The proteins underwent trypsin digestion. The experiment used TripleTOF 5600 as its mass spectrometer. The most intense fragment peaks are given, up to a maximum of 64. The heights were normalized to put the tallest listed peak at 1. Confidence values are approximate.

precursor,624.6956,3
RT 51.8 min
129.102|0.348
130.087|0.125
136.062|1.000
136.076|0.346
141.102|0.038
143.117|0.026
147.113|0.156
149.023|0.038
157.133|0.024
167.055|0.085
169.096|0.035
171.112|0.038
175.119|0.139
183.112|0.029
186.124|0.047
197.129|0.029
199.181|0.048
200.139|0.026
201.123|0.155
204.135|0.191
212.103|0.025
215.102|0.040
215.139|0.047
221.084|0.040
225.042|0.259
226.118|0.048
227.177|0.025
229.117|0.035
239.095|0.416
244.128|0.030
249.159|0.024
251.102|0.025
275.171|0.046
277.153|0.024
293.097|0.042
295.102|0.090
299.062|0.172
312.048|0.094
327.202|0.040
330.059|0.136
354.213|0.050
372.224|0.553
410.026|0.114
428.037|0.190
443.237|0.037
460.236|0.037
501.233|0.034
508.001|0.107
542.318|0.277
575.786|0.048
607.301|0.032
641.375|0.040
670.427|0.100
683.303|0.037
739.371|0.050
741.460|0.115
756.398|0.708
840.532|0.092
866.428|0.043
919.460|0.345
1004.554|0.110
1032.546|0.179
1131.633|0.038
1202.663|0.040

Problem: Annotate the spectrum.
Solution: 147.11 (y1), 204.14 (y2), 275.17 (y3), 372.22 (y4), 670.43 (y7), 741.46 (y8), 840.53 (y9), 443.24 (b4), 641.38 (b6), 756.40 (b7), 919.46 (b8), 460.24 (b8(2+)), 1032.55 (b9), 1202.66 (b11), 129.10 (y1-18), 130.09 (y1-17), 186.12 (y2-18), 354.21 (y4-18), 327.20 (y7-17(2+)), 739.37 (b7-17), 1004.55 (a9), 141.10 (internal PA-28), 143.12 (internal VA-28), 169.10 (internal PA), 171.11 (internal VA), 200.14 (internal AK), 215.10 (internal VD), 226.12 (internal PAG), 249.16 (internal YL-28), 277.15 (internal YL), 136.08 (Y immonium)

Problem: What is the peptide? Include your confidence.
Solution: RAQSVVDYLVAKGIPAGK
Probability: 0.99
Close rivals: none in contention

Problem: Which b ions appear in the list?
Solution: b4, b6, b7, b8, b9 and b11.